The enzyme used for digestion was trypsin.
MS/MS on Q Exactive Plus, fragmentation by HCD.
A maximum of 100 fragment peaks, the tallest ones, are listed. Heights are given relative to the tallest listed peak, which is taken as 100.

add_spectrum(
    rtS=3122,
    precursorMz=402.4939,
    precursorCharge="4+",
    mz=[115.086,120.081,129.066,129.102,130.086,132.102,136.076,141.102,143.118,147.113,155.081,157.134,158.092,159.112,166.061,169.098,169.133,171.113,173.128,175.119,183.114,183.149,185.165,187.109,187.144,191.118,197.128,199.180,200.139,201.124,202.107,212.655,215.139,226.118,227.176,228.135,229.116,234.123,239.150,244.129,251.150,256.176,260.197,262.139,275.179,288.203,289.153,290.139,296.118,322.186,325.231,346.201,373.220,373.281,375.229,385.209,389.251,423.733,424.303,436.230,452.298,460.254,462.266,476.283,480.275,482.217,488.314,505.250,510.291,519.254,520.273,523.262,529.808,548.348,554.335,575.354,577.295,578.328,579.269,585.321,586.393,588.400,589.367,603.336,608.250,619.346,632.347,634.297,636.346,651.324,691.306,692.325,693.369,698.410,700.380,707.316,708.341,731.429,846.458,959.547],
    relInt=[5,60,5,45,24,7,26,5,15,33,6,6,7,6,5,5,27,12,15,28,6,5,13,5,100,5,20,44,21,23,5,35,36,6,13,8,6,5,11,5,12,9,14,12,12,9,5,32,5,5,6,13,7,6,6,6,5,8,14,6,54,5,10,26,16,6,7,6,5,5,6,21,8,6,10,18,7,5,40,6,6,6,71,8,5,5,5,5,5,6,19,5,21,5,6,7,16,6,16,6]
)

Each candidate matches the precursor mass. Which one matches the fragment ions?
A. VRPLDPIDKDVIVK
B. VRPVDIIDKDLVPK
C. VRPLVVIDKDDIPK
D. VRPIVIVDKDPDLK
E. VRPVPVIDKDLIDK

Best fit: E
The b and y ions that match come to 2 for A, 4 for B, 2 for C, 4 for D and 15 for E.

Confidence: 99%
Fragment matches: 120.081 is b2-NH3++, 129.102 is y1-H2O, 130.086 is y1-NH3, 147.113 is y1, 239.150 is b2-NH3, 244.129 is y2-H2O, 256.176 is b2, 262.139 is y2, 275.179 is b5++, 325.231 is a3, 375.229 is y3, 423.733 is y7++, 424.303 is a4, 452.298 is b4, 480.275 is y8++, 488.314 is y4, 529.808 is y9++, 578.328 is y10++, 585.321 is y5-H2O, 603.336 is y5, 619.346 is y11-NH3++, 731.429 is y6, 846.458 is y7, 959.547 is y8